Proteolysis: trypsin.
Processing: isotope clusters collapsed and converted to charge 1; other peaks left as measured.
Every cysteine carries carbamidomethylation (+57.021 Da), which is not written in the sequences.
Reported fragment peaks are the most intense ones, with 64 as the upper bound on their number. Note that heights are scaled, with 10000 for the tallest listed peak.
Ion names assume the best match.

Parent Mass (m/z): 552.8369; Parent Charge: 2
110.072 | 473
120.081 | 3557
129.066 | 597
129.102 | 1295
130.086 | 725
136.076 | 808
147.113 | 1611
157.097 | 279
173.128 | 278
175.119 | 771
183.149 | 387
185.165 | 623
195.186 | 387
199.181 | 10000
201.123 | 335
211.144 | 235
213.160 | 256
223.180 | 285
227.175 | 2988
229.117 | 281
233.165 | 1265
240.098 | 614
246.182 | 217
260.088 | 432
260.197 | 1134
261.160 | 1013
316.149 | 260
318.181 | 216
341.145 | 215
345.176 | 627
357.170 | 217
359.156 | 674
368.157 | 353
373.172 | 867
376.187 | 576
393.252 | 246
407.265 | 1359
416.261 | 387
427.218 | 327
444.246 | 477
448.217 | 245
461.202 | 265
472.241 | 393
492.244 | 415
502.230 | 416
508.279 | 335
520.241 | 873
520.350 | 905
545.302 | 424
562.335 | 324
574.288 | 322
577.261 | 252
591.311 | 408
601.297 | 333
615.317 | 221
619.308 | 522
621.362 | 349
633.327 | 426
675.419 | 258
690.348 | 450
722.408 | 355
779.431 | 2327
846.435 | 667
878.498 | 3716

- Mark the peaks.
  {"y1 +K": 147.113, "y2 +L": 260.197, "y3 +F": 407.265, "y4 +L": 520.350, "y6 +SD": 722.408, "y7 +G": 779.431, "y8 +V": 878.498, "b2 +LI": 227.175, "y1-H2O": 129.102, "y1-NH3": 130.086, "a2": 199.181, "int VG": 157.097, "int IV-CO": 185.165, "int DL-CO": 201.123, "int IV": 213.160, "int DL": 229.117, "int LF-CO": 233.165, "int GSD": 260.088, "int LF": 261.160, "int SDL": 316.149, "int VGSD": 359.156, "int GSDL": 373.172, "int DLF": 376.187, "Imm-F": 120.081}

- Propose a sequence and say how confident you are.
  {"LIVGSDLFLK": "99%"}

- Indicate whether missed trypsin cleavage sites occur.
  Missed cleavages: none.

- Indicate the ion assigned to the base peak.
  m/z 199.181 = a2; the first 2 residues (LI), charge 1+, minus CO.

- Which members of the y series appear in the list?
  y1, y2, y3, y4, y6, y7 and y8.

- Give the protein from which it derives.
  Mitochondrial ribonuclease P catalytic subunit (SFRICE_004436, A0A2H1VLE3, Spodoptera frugiperda), residues 301 to 310; it is shared, with other genes numbering 1.